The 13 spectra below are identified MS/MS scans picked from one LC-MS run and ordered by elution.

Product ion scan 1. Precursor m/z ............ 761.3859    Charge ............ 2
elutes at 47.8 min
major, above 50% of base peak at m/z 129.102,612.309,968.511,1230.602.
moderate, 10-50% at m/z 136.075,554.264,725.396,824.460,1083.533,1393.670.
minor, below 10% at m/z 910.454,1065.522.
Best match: KYFDGSVIPENPR [near certain, 99%]
Backbone bonds with an ion: 7 of 12
Residues whose order the peaks leave open: G5-S6, P9-R13
Assigned peaks:
y5	612.309
y6	725.396
y7	824.460
y9	968.511
y10	1083.533
y11	1230.602
y12	1393.670
b4	554.264
b8	910.454
y10-H2O	1065.522
imm Y	136.075

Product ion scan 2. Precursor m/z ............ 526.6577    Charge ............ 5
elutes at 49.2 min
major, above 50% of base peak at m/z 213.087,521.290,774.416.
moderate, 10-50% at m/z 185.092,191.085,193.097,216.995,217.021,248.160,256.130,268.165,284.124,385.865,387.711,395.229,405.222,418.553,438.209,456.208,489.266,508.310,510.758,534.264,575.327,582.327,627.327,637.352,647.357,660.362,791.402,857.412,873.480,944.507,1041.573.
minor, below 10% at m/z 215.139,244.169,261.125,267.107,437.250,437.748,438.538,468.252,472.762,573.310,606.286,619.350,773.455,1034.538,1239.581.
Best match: M(+15.99)AETALKEHGYEPDPAVHEIFTK [very likely, 90%]
Backbone bonds with an ion: 9 of 22
Residues whose order the peaks leave open: M1-E12, P13-D14, T22-K23
Assigned peaks:
y2	248.160
y3	395.229
y4	508.310
y5	637.352
y6	774.416
y6++	387.711
y7	873.480
y7++	437.250
y8	944.507
y8++	472.762
y9	1041.573
y9++	521.290
y11++	627.327
y11+++	418.553
y5-H2O	619.350
b3-CH4SO	284.124
b5-CH4SO	456.208
a2	191.085
int. PD-CO	185.092
int. PD	213.087
int. EH	267.107
int. PAV	268.165
int. PAVH	405.222
int. PAVHE	534.264
y7++ isotope	437.748

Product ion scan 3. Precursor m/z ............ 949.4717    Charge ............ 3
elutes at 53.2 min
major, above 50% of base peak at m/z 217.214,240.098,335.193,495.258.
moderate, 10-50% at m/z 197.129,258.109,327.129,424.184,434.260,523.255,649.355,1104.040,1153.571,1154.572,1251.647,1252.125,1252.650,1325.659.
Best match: EQSPVVTVVESHTQGNTTTTTSQVTSK [very likely, 90%]
Backbone bonds with an ion: 9 of 26
Residues whose order the peaks leave open: E1-Q2, P4-V5, T7-Q14, G15-N16, S22-Q23, T25-K27
Assigned peaks:
y3	335.193
y4	434.260
y6	649.355
y11	1154.572
y13	1325.659
y21++	1104.040
y22++	1153.571
y24++	1251.647
b2	258.109
b2-H2O	240.098
b3-H2O	327.129
b4-H2O	424.184
b5-H2O	523.255
int. PV	197.129

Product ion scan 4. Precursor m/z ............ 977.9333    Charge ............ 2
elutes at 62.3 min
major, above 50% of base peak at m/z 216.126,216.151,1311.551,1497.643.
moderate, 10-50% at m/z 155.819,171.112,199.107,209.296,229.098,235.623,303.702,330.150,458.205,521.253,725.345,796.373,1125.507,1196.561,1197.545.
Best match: TPMQWDASQNAGFSTADK [very likely, 90%]
Backbone bonds with an ion: 9 of 17
Residues whose order the peaks leave open: T1-P2, S8-N10, G12-F13, S14-K18
Assigned peaks:
y5	521.253
y7	725.345
y8	796.373
y11	1125.507
y12	1196.561
y13	1311.551
y14	1497.643
b2	199.107
b3	330.150
b4	458.205
a2	171.112
int. PM	229.098

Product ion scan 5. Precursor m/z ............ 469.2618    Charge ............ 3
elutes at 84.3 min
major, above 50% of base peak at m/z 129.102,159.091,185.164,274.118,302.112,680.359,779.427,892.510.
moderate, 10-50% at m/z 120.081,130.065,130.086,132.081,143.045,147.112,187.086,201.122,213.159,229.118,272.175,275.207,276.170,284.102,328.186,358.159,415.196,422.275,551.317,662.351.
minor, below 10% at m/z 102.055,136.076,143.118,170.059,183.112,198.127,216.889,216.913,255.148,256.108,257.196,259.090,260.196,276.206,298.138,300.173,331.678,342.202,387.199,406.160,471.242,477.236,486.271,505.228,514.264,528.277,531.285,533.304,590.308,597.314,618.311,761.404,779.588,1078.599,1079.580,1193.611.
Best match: VIDWLVEEFKK [near certain, 99%]
Backbone bonds with an ion: 9 of 10
Residues whose order the peaks leave open: V1-I2
Assigned peaks:
y1	147.112
y2	275.207
y3	422.275
y4	551.317
y5	680.359
y6	779.427
y7	892.510
y8	1078.599
y9	1193.611
y9++	597.314
b2	213.159
b3	328.186
b4	514.264
y1-H2O	129.102
y1-NH3	130.086
y2-H2O	257.196
y4-H2O	533.304
y5-H2O	662.351
y5-H2O++	331.678
y8-NH3++	531.285
a2	185.164
a4	486.271
int. ID-CO	201.122
int. ID	229.118
int. EE	259.090
int. DW-CO	274.118
int. FK	276.170
int. DW	302.112
int. LVE	342.202
int. VEE	358.159
int. EEF	406.160
int. IDW	415.196
int. LVEE	471.242
int. VEEF	505.228
int. IDWL	528.277
imm E	102.055
imm F	120.081
imm W	159.091

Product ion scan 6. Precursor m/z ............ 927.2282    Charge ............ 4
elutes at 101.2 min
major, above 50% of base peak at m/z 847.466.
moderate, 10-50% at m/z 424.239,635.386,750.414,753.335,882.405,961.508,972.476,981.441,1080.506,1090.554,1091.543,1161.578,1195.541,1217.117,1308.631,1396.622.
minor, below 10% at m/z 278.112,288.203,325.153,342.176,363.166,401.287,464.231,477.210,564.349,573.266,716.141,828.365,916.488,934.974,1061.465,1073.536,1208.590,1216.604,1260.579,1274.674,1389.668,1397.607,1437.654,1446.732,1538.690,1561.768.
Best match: TFNNINQVGLKELGNKFQVDGDLAENPDAYIIR [very likely, 90%]
Backbone bonds with an ion: 13 of 32
Residues whose order the peaks leave open: T1-N3, I5-D20, G21-D22, I32-R33
Assigned peaks:
y2	288.203
y3	401.287
y4	564.349
y5	635.386
y6	750.414
y7	847.466
y7++	424.239
y8	961.508
y9	1090.554
y10	1161.578
y11	1274.674
y13	1446.732
b3	363.166
b4	477.210
b22++	1216.604
y9-NH3	1073.536
b5-NH3	573.266
int. NNI	342.176

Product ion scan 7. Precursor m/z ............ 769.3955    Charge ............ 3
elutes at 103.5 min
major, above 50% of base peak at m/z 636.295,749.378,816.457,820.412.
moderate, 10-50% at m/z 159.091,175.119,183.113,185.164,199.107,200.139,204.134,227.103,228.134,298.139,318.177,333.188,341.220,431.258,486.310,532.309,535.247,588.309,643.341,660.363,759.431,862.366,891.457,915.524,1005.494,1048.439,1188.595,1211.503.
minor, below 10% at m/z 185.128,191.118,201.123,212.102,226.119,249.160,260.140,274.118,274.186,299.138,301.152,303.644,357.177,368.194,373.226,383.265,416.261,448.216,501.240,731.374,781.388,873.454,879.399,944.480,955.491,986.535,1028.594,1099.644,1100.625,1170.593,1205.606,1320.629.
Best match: MKLISWNIDSLNAALTSDSAR [near certain, 99%]
Backbone bonds with an ion: 17 of 20
Residues whose order the peaks leave open: M1-K2, S5-W6, S19-A20
Assigned peaks:
y1	175.119
y3	333.188
y4	448.216
y5	535.247
y6	636.295
y7	749.378
y8	820.412
y9	891.457
y10	1005.494
y12	1205.606
y13	1320.629
b2	260.140
b3	373.226
b4	486.310
b6	759.431
b7	873.454
b8	986.535
b10	1188.595
y7-H2O	731.374
b10-H2O	1170.593
int. IS-H2O	183.113
int. AL	185.128
int. NI-CO	200.139
int. IS	201.123
int. NI	228.134
int. SW	274.118
imm W	159.091

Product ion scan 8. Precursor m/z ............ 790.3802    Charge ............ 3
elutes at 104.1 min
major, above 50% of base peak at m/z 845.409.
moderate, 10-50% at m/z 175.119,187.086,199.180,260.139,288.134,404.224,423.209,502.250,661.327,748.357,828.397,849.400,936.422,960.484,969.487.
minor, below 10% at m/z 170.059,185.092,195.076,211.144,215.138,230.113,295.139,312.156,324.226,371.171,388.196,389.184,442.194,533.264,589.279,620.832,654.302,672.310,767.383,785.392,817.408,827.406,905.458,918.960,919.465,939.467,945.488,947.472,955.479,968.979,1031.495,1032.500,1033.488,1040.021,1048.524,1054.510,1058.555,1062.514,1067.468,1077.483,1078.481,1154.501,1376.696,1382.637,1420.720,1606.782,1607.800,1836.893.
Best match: EISVQDLPGIYSMSPYSPEEK [very likely, 90%]
Backbone bonds with an ion: 9 of 20
Residues whose order the peaks leave open: E1-D6, P8-G9, I10-Y11, P15-Y16, P18-K21
Assigned peaks:
y4	502.250
y5	589.279
y5++	295.139
y7	849.400
y8	936.422
y9	1067.468
y10	1154.501
b6	672.310
b7	785.392
b9	939.467
b3-H2O	312.156
b6-H2O	654.302
b7-H2O	767.383
a2	215.138
Likely interfering peptide: TWTQSTEKDFRPLLMTWWPSQETQR/4 at m/z 788.89, with y1 175.119, b2 288.134, y3 404.224, y4 533.264, y6 748.357, y7 845.409, b9 1077.483

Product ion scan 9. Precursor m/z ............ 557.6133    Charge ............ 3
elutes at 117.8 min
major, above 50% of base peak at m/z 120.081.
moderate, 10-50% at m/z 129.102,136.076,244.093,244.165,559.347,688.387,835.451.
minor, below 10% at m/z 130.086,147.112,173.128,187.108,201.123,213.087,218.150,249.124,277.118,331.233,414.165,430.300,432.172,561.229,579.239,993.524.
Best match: SDQTFVSAFEEVLAK [near certain, 99%]
Backbone bonds with an ion: 10 of 14
Residues whose order the peaks leave open: S1-T4, S7-A8
Assigned peaks:
y1	147.112
y2	218.150
y3	331.233
y4	430.300
y5	559.347
y6	688.387
y7	835.451
y9	993.524
b4	432.172
b5	579.239
y1-H2O	129.102
y1-NH3	130.086
y2-NH3	201.123
b4-H2O	414.165
b5-H2O	561.229
int. VS	187.108
int. DQ	244.093
int. TF	249.124
int. FE	277.118
imm F	120.081

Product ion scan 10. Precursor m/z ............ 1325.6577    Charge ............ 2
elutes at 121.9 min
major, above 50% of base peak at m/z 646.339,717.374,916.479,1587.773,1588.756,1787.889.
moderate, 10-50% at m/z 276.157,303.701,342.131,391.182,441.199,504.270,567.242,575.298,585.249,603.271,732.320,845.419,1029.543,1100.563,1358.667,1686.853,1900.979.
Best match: EETVGSFITVTQEEALAQAAAIDEK [near certain, 99%]
Backbone bonds with an ion: 14 of 24
Residues whose order the peaks leave open: E1-S6, T11-Q12, E13-A15, A17-Q18, E24-K25
Assigned peaks:
y2	276.157
y3	391.182
y4	504.270
y5	575.298
y6	646.339
y7	717.374
y9	916.479
y10	1029.543
y13	1358.667
y15	1587.773
y16	1686.853
y17	1787.889
y18	1900.979
b6	603.271
b3-H2O	342.131
b4-H2O	441.199
b6-H2O	585.249
b7-H2O	732.320
b8-H2O	845.419

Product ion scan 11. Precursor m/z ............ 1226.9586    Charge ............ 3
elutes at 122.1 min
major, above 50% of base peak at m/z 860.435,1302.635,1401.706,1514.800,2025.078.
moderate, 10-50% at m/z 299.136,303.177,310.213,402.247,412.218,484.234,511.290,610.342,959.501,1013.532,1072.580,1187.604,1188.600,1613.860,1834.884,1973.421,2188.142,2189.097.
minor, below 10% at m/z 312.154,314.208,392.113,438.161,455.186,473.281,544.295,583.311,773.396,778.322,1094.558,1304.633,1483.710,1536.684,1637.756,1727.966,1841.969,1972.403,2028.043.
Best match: VITETGLTTADEM(+15.99)LYPSNLVLVDDLVSYHAVGAR [near certain, 99%]
Backbone bonds with an ion: 17 of 33
Residues whose order the peaks leave open: V1-T3, E4-T5, G6-L14, P16-L19, G32-R34
Assigned peaks:
y3	303.177
y4	402.247
y5	473.281
y6	610.342
y7	773.396
y8	860.435
y9	959.501
y10	1072.580
y11	1187.604
y12	1302.635
y13	1401.706
y14	1514.800
y15	1613.860
y19	2025.078
y20	2188.142
y20++	1094.558
b3	314.208
b5	544.295
b6-H2O	583.311
int. PSN	299.136
int. DEM(+15.99)	392.113
int. PSNL	412.218
int. PSNLV	511.290
y11 isotope	1188.600

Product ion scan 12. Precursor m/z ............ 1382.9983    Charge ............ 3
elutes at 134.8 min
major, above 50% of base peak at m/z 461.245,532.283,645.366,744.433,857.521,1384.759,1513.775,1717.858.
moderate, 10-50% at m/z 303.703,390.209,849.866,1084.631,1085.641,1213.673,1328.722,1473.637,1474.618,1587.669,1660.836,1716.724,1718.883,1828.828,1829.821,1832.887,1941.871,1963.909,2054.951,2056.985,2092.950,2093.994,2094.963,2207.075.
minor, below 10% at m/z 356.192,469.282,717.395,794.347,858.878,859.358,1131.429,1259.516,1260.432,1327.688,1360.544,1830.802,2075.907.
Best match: GAGMGGGNDEREQTLNQLLIEMDGFEGNENIIVIAATNR [near certain, 99%]
Backbone bonds with an ion: 20 of 38
Residues whose order the peaks leave open: G1-E12, Q17-L18, I20-M22, G27-N28, N30-I31, T37-R39
Assigned peaks:
y3	390.209
y4	461.245
y5	532.283
y6	645.366
y7	744.433
y8	857.521
y10	1084.631
y11	1213.673
y13	1384.759
y14	1513.775
y15	1660.836
y16	1717.858
y17	1832.887
b12	1131.429
b13	1259.516
b14	1360.544
b15	1473.637
b16	1587.669
b16++	794.347
b18	1828.828
b19	1941.871
b17-NH3++	849.866
int. LNQ	356.192
y10 isotope	1085.641
b18 isotope	1829.821

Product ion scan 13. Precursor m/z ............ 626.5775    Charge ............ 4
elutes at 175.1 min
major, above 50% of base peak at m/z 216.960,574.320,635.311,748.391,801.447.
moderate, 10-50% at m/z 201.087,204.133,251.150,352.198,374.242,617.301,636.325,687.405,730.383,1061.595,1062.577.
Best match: HLTPADILAEMSYFLNLAEGLGK [very likely, 90%]
Backbone bonds with an ion: 10 of 22
Residues whose order the peaks leave open: H1-L2, P4-D6, L8-Y13, F14-L15, A18-E19, G20-L21, G22-K23
Assigned peaks:
y2	204.133
y4	374.242
y6	574.320
y7	687.405
y8	801.447
y10	1061.595
b2	251.150
b3	352.198
b6	635.311
b7	748.391
b6-H2O	617.301
b7-H2O	730.383
int. AE	201.087

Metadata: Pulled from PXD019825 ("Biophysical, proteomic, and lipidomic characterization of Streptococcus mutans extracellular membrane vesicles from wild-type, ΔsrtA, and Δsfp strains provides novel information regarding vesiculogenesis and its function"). The biological material was derived from Streptococcus mutans serotype C. Experimental condition: material: cytoplasmic membrane; medium: Terleckyj defined medium; genotype: srtA deletion. Enzymatic digestion was performed using trypsin. For these measurements the instrument was Q Exactive HF.